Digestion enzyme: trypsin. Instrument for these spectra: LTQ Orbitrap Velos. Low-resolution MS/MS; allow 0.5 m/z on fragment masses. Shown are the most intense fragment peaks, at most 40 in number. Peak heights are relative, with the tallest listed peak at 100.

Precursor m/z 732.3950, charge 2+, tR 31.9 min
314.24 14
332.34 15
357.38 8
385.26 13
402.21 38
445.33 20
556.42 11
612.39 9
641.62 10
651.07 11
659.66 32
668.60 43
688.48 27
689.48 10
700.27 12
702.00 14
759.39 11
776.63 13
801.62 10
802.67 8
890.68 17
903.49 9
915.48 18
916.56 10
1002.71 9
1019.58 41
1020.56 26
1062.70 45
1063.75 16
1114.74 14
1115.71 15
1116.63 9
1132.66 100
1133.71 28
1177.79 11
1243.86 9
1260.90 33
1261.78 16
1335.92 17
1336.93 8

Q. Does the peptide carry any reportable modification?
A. No modifications to list.

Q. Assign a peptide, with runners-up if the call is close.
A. KGTDFNLNELKGK
How sure: 99%

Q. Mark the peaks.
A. 1132.66 b10; 1062.70 y9; 668.60 y12^2; 1019.58 b9; 402.21 b4; 1260.90 b11; 659.66 b12^2 or y12-18^2; 1133.71 b10 M+1; 688.48 y6; 1020.56 b9 M+1; 445.33 y4; 915.48 y8; 1335.92 y12; 890.68 b8; 1063.75 y9 M+1; 1261.78 b11 M+1; 332.34 y3; 1115.71 b10-17; 1114.74 b10-18; 314.24 y3-18; 776.63 b7; 385.26 b4-17; 556.42 y5-18; 759.39 b7-17; 1177.79 y10; 916.56 y8 M+1; 801.62 y7; 689.48 y6 M+1; 1116.63 b10-17 M+1; 1243.86 b11-17; 1336.93 y12 M+1